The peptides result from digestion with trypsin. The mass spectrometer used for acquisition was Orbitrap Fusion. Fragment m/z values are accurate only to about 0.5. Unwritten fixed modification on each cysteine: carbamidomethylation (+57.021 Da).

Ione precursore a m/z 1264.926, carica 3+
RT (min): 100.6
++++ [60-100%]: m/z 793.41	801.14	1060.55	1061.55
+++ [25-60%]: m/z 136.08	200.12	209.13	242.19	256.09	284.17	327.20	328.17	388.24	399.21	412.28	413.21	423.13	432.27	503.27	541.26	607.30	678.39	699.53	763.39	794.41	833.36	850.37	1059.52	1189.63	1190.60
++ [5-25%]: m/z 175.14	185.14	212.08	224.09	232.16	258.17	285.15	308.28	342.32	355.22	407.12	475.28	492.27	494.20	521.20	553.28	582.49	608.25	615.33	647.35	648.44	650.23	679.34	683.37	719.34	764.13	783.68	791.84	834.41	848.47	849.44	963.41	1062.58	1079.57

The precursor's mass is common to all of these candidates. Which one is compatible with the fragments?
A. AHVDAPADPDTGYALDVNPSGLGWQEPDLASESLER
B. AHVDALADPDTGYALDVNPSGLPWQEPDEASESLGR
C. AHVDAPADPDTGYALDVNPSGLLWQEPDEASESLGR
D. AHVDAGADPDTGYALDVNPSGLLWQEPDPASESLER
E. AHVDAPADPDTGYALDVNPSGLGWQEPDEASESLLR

The answer is B. Matched b and y ions by option: 7 for A, 22 for B, 14 for C, 12 for D and 7 for E.

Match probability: 99%
Peak assignments: 136.08 = Imm-Y, 175.14 = y1, 209.13 = b2, 212.08 = b4(2+), 232.16 = y2, 308.28 = b3, 327.20 = y3-18, 423.13 = b4, 432.27 = y4, 494.20 = b5, 503.27 = b10(2+), 582.49 = b12(2+), 607.30 = b6, 648.44 = y6, 678.39 = b7, 679.34 = b7 13C, 699.53 = b14(2+), 719.34 = y7, 793.41 = b8, 794.41 = b8 13C, 801.14 = y14(2+), 848.47 = y8, 849.44 = y8 13C, 963.41 = y9, 1060.55 = y10, 1061.55 = y10 13C, 1189.63 = y11